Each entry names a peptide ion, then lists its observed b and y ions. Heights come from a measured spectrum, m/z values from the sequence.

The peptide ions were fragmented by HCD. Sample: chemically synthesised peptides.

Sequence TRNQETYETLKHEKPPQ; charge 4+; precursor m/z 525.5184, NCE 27
147.076 61 y1
244.129 47 y2
250.632 10 b4(2+)
258.156 8 b2
315.154 24 b5(2+)
341.182 39 y3
365.678 14 b6(2+)
368.193 11 y6(2+)
372.199 9 b3
457.242 21 y11(3+)
469.277 10 y4
488.782 9 y8(2+)
490.924 10 y12(3+)
500.258 33 b4
501.251 21 b12(3+)
539.306 41 y9(2+)
598.320 6 y5
603.828 75 y10(2+)
629.300 31 b5
685.359 100 y11(2+)
730.348 27 b6
735.378 13 y6
735.883 65 y12(2+)
800.404 6 y13(2+)
893.411 6 b7

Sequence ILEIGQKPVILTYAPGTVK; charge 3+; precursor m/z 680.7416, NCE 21
147.113 4 y1
227.175 54 b2
356.218 44 b3
368.205 6 y7(2+)
418.729 16 y8(2+)
469.302 17 b4
475.271 20 y9(2+)
489.803 12 b9(2+)
501.303 36 y5
526.324 5 b5
531.813 4 y10(2+)
546.345 29 b10(2+)
572.340 42 y6
602.887 25 b11(2+)
653.411 27 b12(2+)
654.382 18 b6
693.921 6 y13(2+)
734.942 4 b13(2+)
735.404 73 y7
757.951 4 y14(2+)
770.461 7 b14(2+)
786.461 57 y15(2+)
836.451 80 y8
843.003 37 y16(2+)
907.525 100 y17(2+)
949.535 25 y9
964.067 10 y18(2+)
978.598 16 b9
1062.619 3 y10
1091.682 29 b10
1204.766 9 b11
1258.741 4 y12

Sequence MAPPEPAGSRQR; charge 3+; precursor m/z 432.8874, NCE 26
175.119 1 y1
203.085 12 b2
300.138 1 b3
386.215 11 y7(2+)
450.736 4 y8(2+)
499.262 67 y9(2+)
547.789 100 y10(2+)
583.307 15 y11(2+)
771.422 2 y7

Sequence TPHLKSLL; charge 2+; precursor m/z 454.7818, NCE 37
132.102 100 y1
199.108 32 b2
245.186 20 y2
289.176 2 b5(2+)
332.218 4 y3
332.692 2 b6(2+)
336.167 36 b3
355.732 78 y6(2+)
389.235 7 b7(2+)
404.258 23 y7(2+)
449.251 20 b4
460.313 53 y4
573.397 24 y5
577.346 4 b5
710.456 22 y6
777.462 1 b7
807.509 2 y7

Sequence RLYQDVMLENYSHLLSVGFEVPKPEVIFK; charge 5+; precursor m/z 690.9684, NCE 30
147.113 9 y1
270.192 7 b2
281.161 7 b4(2+)
294.181 12 y2
338.674 13 b5(2+)
388.208 7 b6(2+)
407.265 2 y3
433.256 14 b3
453.729 3 b7(2+)
479.292 15 y8(2+)
506.334 1 y4
510.271 2 b8(2+)
528.826 6 y9(2+)
561.314 11 b4
593.348 4 y10(2+)
647.040 3 y17(3+)
666.882 3 y11(2+)
676.051 3 y18(3+)
676.341 100 b5
695.392 9 y12(2+)
713.345 1 b11(2+)
730.405 6 y19(3+)
732.429 9 y6
744.927 3 y13(2+)
768.419 15 y20(3+)
775.410 50 b6
788.443 10 y14(2+)
811.434 34 y21(3+)
844.985 6 y15(2+)
849.128 35 y22(3+)
881.933 2 b14(2+)
892.808 29 y23(3+)
901.527 4 y16(2+)
906.450 26 b7
957.577 24 y8
970.056 4 y17(2+)
1013.572 6 y18(2+)
1019.534 3 b8
1056.645 2 y9
1095.104 2 y19(2+)
1185.688 2 y10